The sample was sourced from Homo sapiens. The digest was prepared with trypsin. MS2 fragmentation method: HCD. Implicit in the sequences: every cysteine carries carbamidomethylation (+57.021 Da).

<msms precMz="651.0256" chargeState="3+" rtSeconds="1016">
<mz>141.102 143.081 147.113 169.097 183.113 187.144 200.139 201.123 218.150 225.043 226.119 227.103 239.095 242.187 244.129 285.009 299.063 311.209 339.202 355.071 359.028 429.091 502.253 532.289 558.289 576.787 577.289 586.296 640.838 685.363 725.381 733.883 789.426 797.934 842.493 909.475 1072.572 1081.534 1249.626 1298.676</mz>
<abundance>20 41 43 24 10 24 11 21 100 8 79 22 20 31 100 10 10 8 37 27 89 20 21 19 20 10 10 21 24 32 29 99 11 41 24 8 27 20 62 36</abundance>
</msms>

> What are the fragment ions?
y1 (147.113), y2 (218.150), y5 (558.289), y7 (842.493), y9 (1072.572), y11 (1298.676), y12++ (685.363), y13++ (733.883), y14++ (797.934), y14+++ (532.289), b1 (143.081), b2 (244.129), y2-H2O (200.139), y2-NH3 (201.123), y11-H2O++ (640.838), y13-NH3++ (725.381), y14-NH3++ (789.426), b2-H2O (226.119), b3-H2O (339.202), internal PA-CO (141.102), internal PA (169.097), internal PE (227.103), internal IK (242.187)

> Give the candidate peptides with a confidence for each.
[Carbamyl]-VTIKPAPETEKRPQDAK (high)